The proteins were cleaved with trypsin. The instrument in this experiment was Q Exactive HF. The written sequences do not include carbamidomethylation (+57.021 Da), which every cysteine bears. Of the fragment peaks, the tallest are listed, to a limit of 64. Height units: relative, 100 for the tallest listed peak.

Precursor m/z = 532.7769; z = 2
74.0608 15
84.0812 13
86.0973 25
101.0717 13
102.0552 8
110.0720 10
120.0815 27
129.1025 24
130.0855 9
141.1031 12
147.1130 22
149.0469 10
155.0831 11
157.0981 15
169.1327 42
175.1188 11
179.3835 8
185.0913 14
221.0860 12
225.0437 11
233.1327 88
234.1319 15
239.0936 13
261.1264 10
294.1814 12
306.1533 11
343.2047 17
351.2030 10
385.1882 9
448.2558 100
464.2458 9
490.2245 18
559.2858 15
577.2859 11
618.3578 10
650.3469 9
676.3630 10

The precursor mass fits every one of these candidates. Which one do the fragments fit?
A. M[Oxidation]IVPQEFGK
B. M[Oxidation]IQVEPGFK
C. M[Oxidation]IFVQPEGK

The answer is B, M[Oxidation]IQVEPGFK.

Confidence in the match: near certain, 99%
Annotated peaks:
84.0812 imm K-NH3
86.0973 imm L/I
101.0717 imm Q
102.0552 imm E
120.0815 imm F
129.1025 y1-H2O+
130.0855 y1-NH3+
147.1130 y1+
155.0831 internal-PG
233.1327 a2+
261.1264 b2+
294.1814 y2+
351.2030 y3+
448.2558 y4+
559.2858 y5-H2O+
650.3469 b6-CH4SO+
676.3630 y6+